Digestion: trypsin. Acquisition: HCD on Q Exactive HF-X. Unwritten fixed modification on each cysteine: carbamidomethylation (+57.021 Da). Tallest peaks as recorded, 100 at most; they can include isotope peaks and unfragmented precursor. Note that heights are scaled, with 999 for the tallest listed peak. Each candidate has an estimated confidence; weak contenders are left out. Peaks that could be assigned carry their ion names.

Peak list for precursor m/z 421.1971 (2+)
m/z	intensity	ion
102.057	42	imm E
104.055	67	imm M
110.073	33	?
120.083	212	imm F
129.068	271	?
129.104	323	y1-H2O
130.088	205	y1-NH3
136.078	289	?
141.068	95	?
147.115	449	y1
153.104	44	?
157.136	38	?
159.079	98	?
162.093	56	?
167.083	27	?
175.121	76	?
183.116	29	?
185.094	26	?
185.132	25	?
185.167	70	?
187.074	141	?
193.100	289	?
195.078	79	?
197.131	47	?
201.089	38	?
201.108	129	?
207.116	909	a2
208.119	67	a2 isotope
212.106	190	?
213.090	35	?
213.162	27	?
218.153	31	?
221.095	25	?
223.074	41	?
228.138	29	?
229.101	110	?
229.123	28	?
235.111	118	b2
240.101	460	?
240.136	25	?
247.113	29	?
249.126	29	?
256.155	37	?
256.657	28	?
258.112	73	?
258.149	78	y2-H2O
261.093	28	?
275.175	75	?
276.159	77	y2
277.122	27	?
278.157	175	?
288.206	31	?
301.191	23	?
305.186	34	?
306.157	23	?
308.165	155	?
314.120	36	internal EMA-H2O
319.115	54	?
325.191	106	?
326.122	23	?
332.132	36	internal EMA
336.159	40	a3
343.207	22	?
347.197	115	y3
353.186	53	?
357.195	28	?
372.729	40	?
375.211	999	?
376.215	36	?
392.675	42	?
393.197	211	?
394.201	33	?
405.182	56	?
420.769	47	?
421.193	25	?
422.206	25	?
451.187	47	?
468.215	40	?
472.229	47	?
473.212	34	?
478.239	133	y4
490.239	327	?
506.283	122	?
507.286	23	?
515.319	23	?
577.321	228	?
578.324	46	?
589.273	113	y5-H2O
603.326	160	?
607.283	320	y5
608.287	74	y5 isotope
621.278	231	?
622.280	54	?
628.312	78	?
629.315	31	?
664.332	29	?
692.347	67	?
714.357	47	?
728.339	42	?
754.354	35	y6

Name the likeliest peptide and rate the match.
SFEMAEK
Certainty: 0.90
Competing matches: SFEMEAK (0.05)

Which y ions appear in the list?
y1, y2, y3, y4, y5 and y6.

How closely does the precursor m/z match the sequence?
Theoretical m/z = 421.1917, thus error = +12.9 ppm.

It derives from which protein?
Aspartate carbamoyltransferase (pyrB, A0A2R8A043, Carnobacterium divergens), residues 62 to 68; it is shared, with other genes numbering 1.

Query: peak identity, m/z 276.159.
The signal at m/z 276.159 corresponds to y2, namely the last 2 residues (EK), charge 1+.